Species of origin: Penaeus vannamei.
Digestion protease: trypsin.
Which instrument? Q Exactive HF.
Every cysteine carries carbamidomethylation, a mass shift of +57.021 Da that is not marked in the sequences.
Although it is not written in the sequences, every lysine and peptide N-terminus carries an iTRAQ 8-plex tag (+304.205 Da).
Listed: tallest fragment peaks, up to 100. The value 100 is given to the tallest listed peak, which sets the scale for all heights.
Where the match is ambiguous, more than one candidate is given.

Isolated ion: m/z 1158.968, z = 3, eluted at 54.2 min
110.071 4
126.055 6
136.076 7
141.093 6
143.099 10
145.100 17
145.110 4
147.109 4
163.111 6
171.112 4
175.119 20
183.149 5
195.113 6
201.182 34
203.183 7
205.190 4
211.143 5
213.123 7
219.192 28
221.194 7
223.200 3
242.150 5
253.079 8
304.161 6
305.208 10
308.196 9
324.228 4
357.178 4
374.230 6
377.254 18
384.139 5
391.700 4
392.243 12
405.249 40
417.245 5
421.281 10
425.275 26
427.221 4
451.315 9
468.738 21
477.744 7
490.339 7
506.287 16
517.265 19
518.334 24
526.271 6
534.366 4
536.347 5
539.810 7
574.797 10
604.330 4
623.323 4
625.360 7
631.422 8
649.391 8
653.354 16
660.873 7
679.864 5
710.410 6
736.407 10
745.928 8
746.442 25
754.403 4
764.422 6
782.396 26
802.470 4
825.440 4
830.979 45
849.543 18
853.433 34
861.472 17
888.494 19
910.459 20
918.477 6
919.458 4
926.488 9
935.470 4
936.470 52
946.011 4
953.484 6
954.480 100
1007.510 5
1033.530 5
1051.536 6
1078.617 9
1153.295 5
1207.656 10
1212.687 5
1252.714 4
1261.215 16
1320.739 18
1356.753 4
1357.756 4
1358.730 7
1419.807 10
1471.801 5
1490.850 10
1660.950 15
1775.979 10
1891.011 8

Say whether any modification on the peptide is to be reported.
Yes (deamidation on N14).

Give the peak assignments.
y1 175.119 | y2 304.161 | y3 417.245 | y4 849.543 | y4^2+ 425.275 | y6 1078.617 | y6^2+ 539.810 | y7 1207.656 | y7^2+ 604.330 | y8 1320.739 | y8^2+ 660.873 | y9 1419.807 | y9^2+ 710.410 | y10 1490.850 | y10^2+ 745.928 | y11^2+ 802.470 | y12 1660.950 | y12^2+ 830.979 | y13 1775.979 | y13^2+ 888.494 | y14 1891.011 | y14^2+ 946.011 | y19^2+ 1212.687 | y20^2+ 1261.215 | b1 392.243 | b2 506.287 | b3 653.354 | b4 782.396 | b5 853.433 | b6 954.480 | b7 1051.536 | b10 1358.730 | b11 1471.801 | b6-H2O 936.470 | b7-H2O 1033.530 | a3 625.360 | a4 754.403 | a5 825.440 | a6 926.488 | prec-NH3^3+ 1153.295 | int GL 171.112 | int PI-CO 183.149 | int PP 195.113 | int PI 211.143 | int GLA 242.150 | int PPI 308.196 | int PIL 324.228 | int LEN 357.178 | int PPPI 405.249 | int PPIL 421.281 | int PPPIL 518.334 | int PPILI 534.366 | int PPILID 649.391

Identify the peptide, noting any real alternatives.
SNFEATPPPILIDN[Deamidated]GLAVLENDKIER [99%]

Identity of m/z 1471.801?
m/z 1471.801 is assigned as b11, that is, the first 11 residues (SNFEATPPPIL), charge 1+.

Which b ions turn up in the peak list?
b1, b2, b3, b4, b5, b6, b7, b10 and b11.

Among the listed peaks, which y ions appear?
y1, y2, y3, y4, y6, y7, y8, y9, y10, y11, y12, y13, y14, y19 and y20.

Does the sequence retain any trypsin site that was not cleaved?
1 missed, following K23.